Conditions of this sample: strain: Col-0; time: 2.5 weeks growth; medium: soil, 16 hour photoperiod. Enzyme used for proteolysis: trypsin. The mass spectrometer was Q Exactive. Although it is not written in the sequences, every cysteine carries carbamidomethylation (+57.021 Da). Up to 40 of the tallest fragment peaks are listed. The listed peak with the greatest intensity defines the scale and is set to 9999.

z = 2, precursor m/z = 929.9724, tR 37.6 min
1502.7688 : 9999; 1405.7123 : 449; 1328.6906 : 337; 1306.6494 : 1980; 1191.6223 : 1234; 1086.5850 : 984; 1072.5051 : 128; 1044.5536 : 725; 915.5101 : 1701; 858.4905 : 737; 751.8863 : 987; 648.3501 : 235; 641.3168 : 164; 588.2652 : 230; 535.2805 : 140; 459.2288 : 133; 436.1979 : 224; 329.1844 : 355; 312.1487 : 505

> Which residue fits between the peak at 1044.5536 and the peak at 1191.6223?
The residue matching the gap of 147.0687 is phenylalanine (F), residue mass 147.0684.

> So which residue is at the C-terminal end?
That is arginine (R).

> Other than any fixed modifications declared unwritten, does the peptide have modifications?
No.

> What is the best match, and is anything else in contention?
- GEAVPVDFEGPILVCTR, 0.99

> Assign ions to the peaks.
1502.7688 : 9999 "y13"; 1405.7123 : 449 "y12"; 1328.6906 : 337 "n/a"; 1306.6494 : 1980 "y11"; 1191.6223 : 1234 "y10"; 1086.5850 : 984 "n/a"; 1072.5051 : 128 "n/a"; 1044.5536 : 725 "y9"; 915.5101 : 1701 "y8"; 858.4905 : 737 "y7"; 751.8863 : 987 "y13^2"; 648.3501 : 235 "y5"; 641.3168 : 164 "n/a"; 588.2652 : 230 "int. PVDFE"; 535.2805 : 140 "n/a"; 459.2288 : 133 "n/a"; 436.1979 : 224 "y3"; 329.1844 : 355 "n/a"; 312.1487 : 505 "n/a"

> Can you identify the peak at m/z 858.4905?
m/z 858.4905 is identified as y7, representing the last 7 residues (PILVCTR), charge 1+.

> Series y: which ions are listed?
y3, y5, y7, y8, y9, y10, y11, y12 and y13.

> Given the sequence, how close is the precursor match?
m/z (calc) = 929.9720; error = +0.4 ppm.